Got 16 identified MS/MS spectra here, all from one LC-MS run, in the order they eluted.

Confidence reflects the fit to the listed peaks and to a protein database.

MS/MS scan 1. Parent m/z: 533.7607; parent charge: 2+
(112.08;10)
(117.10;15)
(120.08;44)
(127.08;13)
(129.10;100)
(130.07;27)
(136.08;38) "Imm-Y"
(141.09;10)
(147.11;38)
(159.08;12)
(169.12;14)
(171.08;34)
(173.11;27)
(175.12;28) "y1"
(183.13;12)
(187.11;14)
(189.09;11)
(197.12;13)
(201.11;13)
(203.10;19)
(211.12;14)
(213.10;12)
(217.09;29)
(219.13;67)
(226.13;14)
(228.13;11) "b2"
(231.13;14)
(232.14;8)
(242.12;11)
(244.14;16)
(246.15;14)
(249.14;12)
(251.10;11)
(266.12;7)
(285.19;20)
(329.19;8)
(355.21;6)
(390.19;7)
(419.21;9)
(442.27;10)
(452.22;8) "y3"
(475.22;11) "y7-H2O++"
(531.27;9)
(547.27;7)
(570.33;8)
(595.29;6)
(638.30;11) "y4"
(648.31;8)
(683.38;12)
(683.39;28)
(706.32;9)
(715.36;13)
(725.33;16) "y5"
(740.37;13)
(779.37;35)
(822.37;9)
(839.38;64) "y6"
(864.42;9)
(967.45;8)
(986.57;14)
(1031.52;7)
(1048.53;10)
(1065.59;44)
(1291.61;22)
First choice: VQNSWNYR
Probability: 90%
Mods: none
Precursor error: +7.2 ppm

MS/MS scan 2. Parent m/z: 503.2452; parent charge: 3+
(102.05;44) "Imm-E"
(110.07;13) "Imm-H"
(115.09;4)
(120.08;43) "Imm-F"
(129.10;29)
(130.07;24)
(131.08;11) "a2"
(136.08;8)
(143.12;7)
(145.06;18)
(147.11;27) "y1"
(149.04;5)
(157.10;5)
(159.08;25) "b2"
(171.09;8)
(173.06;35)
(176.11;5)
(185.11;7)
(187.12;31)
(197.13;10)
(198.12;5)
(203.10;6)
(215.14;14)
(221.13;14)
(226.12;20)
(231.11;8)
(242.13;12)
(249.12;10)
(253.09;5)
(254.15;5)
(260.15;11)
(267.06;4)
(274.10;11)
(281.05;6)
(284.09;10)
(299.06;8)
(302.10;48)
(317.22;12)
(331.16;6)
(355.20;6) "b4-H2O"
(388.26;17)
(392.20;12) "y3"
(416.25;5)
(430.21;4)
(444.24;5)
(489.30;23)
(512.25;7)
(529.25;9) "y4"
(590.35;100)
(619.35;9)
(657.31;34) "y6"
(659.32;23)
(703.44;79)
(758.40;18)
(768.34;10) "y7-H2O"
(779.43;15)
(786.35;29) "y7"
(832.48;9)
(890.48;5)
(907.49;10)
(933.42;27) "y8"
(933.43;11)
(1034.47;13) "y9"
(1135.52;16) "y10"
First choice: TGTLTTFEGAHNMK
Probability: 99%
Mods: none
Precursor error: +0.1 ppm

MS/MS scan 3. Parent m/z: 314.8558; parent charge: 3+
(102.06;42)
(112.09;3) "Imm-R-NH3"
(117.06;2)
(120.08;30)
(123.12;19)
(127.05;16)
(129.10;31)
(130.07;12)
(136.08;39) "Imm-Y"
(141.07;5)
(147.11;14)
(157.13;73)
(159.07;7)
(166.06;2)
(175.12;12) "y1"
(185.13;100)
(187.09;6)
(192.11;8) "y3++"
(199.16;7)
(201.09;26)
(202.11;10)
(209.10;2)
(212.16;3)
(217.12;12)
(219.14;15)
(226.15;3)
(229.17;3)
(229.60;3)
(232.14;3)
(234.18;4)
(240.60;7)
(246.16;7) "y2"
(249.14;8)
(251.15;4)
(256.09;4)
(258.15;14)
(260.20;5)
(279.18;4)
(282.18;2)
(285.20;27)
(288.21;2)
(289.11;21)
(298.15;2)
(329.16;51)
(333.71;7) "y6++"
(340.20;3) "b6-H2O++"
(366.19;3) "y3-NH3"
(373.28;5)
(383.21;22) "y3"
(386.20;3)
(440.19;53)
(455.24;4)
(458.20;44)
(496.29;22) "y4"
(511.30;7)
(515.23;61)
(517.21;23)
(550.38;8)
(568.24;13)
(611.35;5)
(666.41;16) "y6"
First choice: LYGLIHAR
Probability: 90%
Mods: none
Precursor error: +0.9 ppm

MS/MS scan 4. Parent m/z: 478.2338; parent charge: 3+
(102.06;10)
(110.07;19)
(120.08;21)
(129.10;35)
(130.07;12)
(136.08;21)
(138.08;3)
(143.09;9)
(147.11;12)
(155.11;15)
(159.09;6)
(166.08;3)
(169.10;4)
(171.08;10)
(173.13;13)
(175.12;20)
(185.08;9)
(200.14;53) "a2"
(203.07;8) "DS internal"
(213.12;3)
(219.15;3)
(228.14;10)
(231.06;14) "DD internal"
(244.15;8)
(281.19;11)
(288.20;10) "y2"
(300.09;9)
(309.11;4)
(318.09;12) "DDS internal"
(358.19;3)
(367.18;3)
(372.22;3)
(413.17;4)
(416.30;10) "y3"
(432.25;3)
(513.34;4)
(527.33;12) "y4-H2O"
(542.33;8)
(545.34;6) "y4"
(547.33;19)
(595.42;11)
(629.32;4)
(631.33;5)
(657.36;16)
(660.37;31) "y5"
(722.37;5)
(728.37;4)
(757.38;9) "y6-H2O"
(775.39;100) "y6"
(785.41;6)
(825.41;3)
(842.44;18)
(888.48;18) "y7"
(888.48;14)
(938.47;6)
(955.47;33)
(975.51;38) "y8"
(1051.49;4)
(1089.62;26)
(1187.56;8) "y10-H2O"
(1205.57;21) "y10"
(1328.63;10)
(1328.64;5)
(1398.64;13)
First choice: NLDDSIDDEKLR
Probability: 99%
Mods: none
Precursor error: -3.2 ppm

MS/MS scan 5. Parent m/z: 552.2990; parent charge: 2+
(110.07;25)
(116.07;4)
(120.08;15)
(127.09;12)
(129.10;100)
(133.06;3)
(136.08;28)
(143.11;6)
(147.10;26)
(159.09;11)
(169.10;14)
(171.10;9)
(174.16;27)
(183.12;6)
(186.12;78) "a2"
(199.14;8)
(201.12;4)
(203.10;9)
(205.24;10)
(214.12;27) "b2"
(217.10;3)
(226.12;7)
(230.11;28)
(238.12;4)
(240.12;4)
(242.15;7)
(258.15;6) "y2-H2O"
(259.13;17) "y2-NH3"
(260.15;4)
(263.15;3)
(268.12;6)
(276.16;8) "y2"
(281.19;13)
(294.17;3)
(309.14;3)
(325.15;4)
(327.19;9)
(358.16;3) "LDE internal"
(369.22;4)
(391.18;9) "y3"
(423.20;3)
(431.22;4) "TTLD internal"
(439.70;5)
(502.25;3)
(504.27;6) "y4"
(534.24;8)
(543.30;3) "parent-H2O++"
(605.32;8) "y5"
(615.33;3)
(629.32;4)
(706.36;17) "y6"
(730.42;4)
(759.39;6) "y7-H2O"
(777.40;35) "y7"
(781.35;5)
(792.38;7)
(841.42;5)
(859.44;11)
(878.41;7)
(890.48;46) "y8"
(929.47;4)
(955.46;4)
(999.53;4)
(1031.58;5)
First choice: NVIATTLDEK
Probability: 99%
Mods: none
Precursor error: -3.2 ppm

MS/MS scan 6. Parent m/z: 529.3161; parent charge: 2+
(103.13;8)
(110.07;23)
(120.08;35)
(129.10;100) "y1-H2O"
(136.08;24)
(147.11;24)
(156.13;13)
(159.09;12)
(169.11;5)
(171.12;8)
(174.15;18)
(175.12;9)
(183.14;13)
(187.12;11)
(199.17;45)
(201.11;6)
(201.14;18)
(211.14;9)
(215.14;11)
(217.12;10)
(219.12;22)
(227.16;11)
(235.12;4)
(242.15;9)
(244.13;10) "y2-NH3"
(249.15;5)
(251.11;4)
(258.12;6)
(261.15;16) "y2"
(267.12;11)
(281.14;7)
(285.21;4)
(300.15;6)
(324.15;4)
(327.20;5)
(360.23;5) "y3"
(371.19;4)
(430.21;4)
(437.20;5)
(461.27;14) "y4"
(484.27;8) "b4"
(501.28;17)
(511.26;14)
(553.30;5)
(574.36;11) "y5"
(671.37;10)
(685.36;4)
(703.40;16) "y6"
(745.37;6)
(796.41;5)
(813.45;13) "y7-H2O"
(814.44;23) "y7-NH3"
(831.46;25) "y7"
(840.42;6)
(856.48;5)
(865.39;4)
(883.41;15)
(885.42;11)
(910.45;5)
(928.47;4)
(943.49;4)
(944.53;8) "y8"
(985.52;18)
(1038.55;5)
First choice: LLQELTVNK
Probability: 99%
Mods: none
Precursor error: -0.2 ppm

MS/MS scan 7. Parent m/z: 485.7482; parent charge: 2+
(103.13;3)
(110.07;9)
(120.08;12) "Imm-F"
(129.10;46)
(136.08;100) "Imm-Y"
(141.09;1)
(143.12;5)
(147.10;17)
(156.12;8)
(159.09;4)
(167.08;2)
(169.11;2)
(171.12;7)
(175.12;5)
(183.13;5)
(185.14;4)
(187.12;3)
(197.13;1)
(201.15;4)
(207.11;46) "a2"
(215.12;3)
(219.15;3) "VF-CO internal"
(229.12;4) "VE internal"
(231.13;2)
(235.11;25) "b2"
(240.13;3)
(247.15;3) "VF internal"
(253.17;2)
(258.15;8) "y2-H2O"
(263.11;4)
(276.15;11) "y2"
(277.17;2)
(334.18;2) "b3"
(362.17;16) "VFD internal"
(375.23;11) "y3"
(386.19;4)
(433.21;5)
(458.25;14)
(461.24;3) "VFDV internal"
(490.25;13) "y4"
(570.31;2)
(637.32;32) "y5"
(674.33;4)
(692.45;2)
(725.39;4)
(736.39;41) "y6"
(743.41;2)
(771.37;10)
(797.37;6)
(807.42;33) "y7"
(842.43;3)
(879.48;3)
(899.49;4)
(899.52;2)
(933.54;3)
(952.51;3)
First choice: YAVFDVEK
Probability: 99%
Mods: none
Precursor error: +1.1 ppm

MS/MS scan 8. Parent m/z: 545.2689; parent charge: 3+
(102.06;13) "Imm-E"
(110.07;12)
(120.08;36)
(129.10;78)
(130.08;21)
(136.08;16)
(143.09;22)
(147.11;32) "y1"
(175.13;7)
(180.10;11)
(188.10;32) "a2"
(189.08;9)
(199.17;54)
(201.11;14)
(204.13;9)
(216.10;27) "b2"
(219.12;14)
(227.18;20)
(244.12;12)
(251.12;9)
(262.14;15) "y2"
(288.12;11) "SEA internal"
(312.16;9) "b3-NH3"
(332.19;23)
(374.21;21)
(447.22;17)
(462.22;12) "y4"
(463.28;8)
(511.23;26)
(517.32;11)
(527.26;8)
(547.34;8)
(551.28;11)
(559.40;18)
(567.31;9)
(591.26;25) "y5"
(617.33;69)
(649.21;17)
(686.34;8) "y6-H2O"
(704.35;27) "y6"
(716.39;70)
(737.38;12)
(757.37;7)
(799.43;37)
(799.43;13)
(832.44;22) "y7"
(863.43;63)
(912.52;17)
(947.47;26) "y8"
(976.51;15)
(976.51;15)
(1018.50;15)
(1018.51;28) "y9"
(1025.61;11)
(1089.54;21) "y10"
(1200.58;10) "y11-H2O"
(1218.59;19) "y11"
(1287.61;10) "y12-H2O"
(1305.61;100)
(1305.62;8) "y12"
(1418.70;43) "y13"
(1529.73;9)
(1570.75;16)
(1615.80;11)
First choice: NTLSEAADKIEEADK
Probability: 99%
Mods: none
Precursor error: +0.4 ppm

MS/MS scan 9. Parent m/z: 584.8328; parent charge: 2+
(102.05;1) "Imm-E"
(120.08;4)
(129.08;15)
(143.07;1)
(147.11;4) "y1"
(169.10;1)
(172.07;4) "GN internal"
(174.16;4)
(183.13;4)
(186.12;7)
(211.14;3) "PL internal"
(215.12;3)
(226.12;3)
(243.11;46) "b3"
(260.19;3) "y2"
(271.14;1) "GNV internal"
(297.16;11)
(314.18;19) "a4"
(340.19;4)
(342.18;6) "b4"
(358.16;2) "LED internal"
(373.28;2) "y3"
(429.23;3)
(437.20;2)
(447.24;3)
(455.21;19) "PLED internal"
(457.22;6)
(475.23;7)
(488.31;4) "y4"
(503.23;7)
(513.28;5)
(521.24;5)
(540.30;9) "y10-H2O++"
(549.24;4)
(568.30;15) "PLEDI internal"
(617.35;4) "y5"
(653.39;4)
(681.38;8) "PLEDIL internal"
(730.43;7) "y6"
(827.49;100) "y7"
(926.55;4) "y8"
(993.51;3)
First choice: AGNVPLEDILK
Probability: 99%
Mods: none
Precursor error: +0.9 ppm

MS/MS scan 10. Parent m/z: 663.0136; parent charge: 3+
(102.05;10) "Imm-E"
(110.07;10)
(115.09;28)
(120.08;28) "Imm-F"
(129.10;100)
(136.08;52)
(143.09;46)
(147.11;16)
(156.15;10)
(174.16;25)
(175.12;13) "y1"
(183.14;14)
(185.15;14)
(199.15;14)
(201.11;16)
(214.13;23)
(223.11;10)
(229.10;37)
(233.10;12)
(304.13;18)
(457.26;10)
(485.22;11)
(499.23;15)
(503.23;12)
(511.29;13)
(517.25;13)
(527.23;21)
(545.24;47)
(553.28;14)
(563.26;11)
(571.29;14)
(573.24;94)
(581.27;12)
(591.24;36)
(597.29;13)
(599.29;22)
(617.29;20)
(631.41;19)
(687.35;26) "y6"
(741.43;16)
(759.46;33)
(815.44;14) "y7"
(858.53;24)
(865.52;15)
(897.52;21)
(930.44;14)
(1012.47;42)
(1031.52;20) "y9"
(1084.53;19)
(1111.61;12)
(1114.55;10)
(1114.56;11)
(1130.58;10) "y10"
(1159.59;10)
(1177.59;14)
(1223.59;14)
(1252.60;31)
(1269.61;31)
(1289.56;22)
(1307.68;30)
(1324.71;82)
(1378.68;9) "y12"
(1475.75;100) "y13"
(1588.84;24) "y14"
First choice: GLPMIPTFVTDKPTGQER
Probability: 90%
Mods: none
Precursor error: -2.8 ppm

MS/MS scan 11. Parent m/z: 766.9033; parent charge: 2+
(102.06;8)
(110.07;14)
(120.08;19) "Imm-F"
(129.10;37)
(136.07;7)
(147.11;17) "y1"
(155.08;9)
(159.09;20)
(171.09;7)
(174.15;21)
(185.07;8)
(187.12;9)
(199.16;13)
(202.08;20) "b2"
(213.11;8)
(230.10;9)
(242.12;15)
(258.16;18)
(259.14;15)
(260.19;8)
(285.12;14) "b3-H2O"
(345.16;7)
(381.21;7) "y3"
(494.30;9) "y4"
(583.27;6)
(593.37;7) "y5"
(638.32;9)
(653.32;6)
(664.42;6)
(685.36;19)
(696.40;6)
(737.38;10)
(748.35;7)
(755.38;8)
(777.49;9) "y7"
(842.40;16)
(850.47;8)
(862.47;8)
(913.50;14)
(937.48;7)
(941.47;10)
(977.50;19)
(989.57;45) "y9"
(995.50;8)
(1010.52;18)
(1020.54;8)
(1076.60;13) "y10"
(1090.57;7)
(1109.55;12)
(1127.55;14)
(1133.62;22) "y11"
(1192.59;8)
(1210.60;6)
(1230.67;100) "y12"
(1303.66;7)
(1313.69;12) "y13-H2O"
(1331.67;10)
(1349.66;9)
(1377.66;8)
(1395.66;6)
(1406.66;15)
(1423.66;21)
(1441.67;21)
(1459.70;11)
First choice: NSTPGSPDLAVLSFK
Probability: 99%
Mods: none
Precursor error: +2.5 ppm

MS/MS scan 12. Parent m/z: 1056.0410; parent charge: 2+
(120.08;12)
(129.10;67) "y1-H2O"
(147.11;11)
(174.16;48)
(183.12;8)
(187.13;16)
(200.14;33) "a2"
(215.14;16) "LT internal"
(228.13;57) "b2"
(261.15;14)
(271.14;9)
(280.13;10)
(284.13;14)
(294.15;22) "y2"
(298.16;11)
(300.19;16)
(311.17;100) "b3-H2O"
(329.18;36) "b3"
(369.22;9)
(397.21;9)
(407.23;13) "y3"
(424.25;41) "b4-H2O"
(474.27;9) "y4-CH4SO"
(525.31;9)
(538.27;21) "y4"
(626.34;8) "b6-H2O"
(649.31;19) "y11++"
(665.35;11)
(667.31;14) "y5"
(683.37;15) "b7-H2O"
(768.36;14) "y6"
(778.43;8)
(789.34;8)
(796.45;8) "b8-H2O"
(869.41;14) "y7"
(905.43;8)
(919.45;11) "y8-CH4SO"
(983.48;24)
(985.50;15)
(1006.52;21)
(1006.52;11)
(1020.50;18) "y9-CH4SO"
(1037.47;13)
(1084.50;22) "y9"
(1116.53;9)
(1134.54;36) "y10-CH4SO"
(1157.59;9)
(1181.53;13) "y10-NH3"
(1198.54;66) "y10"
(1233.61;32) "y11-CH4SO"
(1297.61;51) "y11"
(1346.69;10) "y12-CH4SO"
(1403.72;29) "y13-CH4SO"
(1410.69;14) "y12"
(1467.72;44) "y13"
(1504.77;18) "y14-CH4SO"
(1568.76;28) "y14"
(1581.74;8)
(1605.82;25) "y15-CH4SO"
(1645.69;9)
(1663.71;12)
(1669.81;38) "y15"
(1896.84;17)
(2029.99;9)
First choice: NLTITTGLVNTNTTEMLM[Oxidation]K
Probability: 99%
Mods: oxidation on M18
Precursor error: +1.2 ppm

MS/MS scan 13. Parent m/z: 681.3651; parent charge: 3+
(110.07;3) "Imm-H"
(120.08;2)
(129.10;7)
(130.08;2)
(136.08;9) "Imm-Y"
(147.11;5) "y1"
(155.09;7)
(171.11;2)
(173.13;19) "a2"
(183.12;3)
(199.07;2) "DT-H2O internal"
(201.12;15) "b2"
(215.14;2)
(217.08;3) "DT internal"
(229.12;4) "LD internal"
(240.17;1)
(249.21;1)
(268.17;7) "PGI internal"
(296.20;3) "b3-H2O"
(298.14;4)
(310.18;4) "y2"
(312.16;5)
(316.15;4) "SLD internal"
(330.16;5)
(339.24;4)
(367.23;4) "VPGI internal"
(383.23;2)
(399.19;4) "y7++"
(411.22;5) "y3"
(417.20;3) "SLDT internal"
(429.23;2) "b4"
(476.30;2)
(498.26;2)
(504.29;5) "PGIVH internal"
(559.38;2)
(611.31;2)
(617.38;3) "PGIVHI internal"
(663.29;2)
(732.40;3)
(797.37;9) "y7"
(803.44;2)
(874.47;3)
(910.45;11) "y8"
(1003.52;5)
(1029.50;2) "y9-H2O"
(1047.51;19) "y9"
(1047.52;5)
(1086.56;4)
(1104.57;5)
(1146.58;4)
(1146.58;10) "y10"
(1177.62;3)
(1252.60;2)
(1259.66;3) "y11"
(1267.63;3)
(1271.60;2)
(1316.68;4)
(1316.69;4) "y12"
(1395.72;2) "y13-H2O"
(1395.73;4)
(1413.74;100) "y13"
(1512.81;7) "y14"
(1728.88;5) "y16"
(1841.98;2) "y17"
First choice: LSLDTVPGIVHIDAAETYK
Probability: 99%
Mods: none
Precursor error: +0.1 ppm

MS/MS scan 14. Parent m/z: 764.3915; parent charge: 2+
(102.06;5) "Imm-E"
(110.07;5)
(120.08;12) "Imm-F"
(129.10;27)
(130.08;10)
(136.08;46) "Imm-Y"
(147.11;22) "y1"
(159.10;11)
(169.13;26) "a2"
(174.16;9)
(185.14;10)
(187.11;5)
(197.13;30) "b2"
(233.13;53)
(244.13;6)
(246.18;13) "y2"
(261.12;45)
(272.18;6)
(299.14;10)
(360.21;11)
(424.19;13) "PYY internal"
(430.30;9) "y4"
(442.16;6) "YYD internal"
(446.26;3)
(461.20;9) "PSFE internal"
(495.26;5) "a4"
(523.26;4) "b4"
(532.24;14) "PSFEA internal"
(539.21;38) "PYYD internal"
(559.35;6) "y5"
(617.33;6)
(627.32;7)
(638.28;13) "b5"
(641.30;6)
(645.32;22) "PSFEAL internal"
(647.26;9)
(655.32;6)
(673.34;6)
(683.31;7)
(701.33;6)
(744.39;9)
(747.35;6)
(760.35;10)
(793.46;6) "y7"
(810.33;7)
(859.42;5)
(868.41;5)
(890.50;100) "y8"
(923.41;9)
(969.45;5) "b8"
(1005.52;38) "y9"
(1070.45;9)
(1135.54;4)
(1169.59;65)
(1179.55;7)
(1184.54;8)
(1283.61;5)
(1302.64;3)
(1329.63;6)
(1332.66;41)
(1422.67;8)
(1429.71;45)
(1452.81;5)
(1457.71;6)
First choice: VPYYDPSFEALVK
Probability: 99%
Mods: none
Precursor error: +1.8 ppm

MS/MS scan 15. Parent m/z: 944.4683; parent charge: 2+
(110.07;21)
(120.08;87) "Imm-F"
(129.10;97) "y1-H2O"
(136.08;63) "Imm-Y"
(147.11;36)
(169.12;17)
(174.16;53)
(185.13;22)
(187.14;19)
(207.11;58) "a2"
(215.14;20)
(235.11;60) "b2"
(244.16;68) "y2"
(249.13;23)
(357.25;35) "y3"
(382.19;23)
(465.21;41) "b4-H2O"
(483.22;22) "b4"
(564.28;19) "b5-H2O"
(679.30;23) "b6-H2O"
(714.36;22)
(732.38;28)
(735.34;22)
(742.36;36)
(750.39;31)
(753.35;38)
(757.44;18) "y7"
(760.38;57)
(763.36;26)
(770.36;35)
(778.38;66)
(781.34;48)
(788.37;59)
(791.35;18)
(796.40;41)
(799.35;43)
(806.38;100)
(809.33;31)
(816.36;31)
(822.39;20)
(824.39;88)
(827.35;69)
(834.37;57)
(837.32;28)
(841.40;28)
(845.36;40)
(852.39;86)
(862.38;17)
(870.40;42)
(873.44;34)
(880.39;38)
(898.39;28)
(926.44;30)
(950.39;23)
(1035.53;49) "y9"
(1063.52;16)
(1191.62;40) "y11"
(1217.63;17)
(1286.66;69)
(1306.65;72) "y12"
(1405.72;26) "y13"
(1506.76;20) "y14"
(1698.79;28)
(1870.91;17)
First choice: AYFTVDGVDYSEAILPK
Probability: 99%
Mods: none
Precursor error: -4.3 ppm

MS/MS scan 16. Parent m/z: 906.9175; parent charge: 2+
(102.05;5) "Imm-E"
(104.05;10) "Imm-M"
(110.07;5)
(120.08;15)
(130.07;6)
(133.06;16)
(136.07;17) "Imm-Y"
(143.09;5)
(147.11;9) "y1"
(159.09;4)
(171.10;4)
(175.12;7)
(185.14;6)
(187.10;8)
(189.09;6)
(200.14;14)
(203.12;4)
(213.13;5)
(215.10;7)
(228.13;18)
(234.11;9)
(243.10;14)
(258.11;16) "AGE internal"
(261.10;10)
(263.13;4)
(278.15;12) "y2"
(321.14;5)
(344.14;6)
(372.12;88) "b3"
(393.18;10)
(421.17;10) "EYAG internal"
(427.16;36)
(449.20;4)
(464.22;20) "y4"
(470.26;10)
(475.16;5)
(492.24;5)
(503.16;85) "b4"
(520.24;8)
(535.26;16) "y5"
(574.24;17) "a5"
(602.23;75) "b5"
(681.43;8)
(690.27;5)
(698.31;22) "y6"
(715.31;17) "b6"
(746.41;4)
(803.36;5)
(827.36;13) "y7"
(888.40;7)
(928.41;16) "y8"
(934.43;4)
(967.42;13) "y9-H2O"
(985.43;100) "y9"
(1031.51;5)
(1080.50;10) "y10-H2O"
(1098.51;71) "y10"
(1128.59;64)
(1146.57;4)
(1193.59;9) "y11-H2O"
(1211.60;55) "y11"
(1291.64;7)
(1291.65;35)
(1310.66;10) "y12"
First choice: [Gln->pyro-Glu]-QMEMVILGTEYAGEMK
Probability: 99%
Mods: cyclisation to pyroglutamate on the N-terminus
Precursor error: +3.3 ppm

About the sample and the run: Enzyme: trypsin.